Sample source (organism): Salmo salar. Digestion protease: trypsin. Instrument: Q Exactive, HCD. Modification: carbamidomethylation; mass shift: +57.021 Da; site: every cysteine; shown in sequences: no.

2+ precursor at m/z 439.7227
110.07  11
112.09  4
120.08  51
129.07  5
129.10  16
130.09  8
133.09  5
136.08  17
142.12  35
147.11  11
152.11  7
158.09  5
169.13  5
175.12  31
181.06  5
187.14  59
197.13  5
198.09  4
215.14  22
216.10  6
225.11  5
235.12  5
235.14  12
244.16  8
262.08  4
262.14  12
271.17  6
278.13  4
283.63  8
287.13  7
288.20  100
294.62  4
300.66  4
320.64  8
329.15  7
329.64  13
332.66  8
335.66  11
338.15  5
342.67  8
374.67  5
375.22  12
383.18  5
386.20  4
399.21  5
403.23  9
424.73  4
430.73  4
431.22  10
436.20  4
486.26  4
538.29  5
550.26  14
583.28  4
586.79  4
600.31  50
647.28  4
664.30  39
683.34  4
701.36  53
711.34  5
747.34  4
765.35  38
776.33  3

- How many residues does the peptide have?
  Number of residues: 7.

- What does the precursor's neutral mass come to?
  Neutral mass: 877.431 Da; formula: (m/z − 1.00728) × 2.

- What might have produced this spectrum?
  1. ITNM[Oxidation]DLR (99%)

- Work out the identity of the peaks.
  immonium R-NH3: 112.09
y1-NH3+: 158.09
y1+: 175.12
a2+: 187.14
b2-H2O+: 197.13
int(TN-H2O): 198.09
b2+: 215.14
int(TN): 216.10
int(NM[Oxidation]): 262.08
y2-NH3+: 271.17
y2+: 288.20
y5-CH4SO++: 300.66
y5++: 332.66
y6-NH3++: 374.67
y6++: 383.18
y3-NH3+: 386.20
y3+: 403.23
y4-CH4SO+: 486.26
y4+: 550.26
y5-CH4SO+: 600.31
y5-NH3+: 647.28
y5+: 664.30
y6-CH4SO+: 701.36
y6-H2O+: 747.34
y6+: 765.35

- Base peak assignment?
  Identity of m/z 288.20: y2+ - the last 2 residues (LR), charge 1+.

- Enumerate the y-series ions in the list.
  y1, y2, y3, y4, y5 and y6.